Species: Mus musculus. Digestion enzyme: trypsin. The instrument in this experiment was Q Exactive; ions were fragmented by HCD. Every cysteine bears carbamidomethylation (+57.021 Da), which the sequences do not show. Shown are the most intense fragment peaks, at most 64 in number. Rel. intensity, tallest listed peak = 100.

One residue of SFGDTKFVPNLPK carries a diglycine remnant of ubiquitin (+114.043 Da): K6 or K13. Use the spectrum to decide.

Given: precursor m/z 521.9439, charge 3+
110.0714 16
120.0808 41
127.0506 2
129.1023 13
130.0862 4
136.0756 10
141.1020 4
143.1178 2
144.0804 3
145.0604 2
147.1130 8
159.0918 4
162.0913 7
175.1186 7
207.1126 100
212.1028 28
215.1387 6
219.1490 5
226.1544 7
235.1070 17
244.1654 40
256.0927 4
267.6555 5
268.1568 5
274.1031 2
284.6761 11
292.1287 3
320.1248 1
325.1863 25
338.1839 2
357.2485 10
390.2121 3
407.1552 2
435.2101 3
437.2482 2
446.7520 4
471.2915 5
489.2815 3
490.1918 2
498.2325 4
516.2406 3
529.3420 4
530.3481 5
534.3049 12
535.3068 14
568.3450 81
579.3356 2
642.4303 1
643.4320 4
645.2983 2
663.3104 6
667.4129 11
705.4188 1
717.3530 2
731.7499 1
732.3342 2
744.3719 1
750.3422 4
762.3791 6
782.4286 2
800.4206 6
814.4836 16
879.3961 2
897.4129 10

site: K6 | peptide: SFGDTK(gg)FVPNLPK. y2 at 244.1654, y5 at 568.3450 and y7 at 814.4836: consistent with K6, not with K13.

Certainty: almost certain
Fragment annotation: 120.0808: Imm-F, 129.1023: y1-H2O, 130.0862: y1-NH3, 147.1130: y1, 207.1126: a2, 212.1028: internal PN, 226.1544: y2-H2O, 235.1070: b2, 244.1654: y2, 256.0927: internal GDT-H2O, 274.1031: internal GDT, 284.6761: y5^2, 292.1287: b3, 320.1248: internal FGD, 325.1863: internal PNL, 357.2485: y3, 390.2121: internal K(gg)F, 407.1552: b4, 471.2915: y4, 489.2815: internal K(gg)FV, 490.1918: b5-H2O, 516.2406: internal GDTK(gg), 568.3450: y5, 579.3356: y9^2, 667.4129: y6, 732.3342: b6-H2O, 750.3422: b6, 814.4836: y7, 879.3961: b7-H2O, 897.4129: b7